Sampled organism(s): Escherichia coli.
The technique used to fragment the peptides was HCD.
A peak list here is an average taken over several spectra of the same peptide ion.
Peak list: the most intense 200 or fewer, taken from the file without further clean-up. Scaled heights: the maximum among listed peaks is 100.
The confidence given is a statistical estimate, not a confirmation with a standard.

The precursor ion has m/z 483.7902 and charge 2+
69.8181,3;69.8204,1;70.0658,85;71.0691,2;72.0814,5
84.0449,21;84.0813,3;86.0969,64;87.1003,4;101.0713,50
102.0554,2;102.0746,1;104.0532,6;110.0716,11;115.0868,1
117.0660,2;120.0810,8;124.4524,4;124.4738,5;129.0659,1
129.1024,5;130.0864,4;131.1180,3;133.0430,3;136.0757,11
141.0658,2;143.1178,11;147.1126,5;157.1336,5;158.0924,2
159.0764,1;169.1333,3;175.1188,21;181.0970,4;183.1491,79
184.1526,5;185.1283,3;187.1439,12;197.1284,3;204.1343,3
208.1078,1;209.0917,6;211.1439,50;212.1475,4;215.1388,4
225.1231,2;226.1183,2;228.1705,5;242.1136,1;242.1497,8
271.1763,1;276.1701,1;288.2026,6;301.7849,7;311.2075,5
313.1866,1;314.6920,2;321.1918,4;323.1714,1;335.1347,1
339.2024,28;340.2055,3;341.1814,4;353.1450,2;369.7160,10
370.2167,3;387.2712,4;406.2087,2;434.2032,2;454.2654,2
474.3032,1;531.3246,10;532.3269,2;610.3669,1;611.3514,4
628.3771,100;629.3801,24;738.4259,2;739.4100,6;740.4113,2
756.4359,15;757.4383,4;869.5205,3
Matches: {"PLQPGSVIR": "high"}
Mods: none; Theoretical neutral mass: 965.5658 Da; Bond coverage: 8 of 8; Species: Escherichia coli; Order not shown by the fragments: none
Peaks accounted for: {"175.1188": "y_1", "288.2026": "y_2", "387.2712": "y_3", "474.3032": "y_4", "531.3246": "y_5", "628.3771": "y_6", "314.6920": "y_6(2+)", "756.4359": "y_7", "869.5205": "y_8", "211.1439": "b_2", "339.2024": "b_3", "158.0924": "y_1-NH3", "271.1763": "y_2-NH3", "610.3669": "y_6-H2O", "611.3514": "y_6-NH3", "738.4259": "y_7-H2O", "739.4100": "y_7-NH3", "369.7160": "y_7-H2O(2+)", "321.1918": "b_3-H2O", "183.1491": "a_2", "311.2075": "a_3", "226.1183": "internal QP", "242.1136": "internal PGS", "242.1497": "internal LQ", "341.1814": "internal PGSV", "454.2654": "internal PGSVI", "70.0658": "immonium P", "72.0814": "immonium V", "84.0449": "immonium Q-NH3", "86.0969": "immonium L/I", "101.0713": "immonium Q", "71.0691": "immonium P+i", "87.1003": "immonium L/I+i", "102.0746": "immonium Q+i", "184.1526": "a_2+i", "212.1475": "b_2+i", "340.2055": "b_3+i", "370.2167": "y_7-H2O(2+)+i", "532.3269": "y_5+i", "629.3801": "y_6+i", "740.4113": "y_7-NH3+i", "757.4383": "y_7+i"}